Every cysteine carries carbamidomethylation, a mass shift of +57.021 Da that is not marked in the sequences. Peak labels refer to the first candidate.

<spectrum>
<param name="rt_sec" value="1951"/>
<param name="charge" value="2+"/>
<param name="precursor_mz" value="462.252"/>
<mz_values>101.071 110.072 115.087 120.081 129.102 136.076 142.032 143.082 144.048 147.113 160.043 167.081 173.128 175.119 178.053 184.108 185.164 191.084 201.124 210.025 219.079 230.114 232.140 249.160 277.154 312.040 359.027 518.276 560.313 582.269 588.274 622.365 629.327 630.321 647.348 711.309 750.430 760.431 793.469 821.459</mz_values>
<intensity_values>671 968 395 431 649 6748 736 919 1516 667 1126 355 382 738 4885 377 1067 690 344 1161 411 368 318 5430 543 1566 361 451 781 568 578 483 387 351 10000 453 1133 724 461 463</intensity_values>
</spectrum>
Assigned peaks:
101.071 imm Q
136.076 imm Y
173.128 IS-CO internal
175.119 y1
201.124 IS internal
232.140 y2
249.160 a2
277.154 b2
560.313 y5
630.321 y6-NH3
647.348 y6
760.431 y7
Likeliest peptide: YISSQIGR
Match probability: 0.98
Theoretical neutral mass: 922.4872 Da; Bond coverage: 5 of 7; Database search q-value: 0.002

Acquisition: Protein digestion was performed with trypsin. Instrument: Q Exactive; fragmentation: HCD.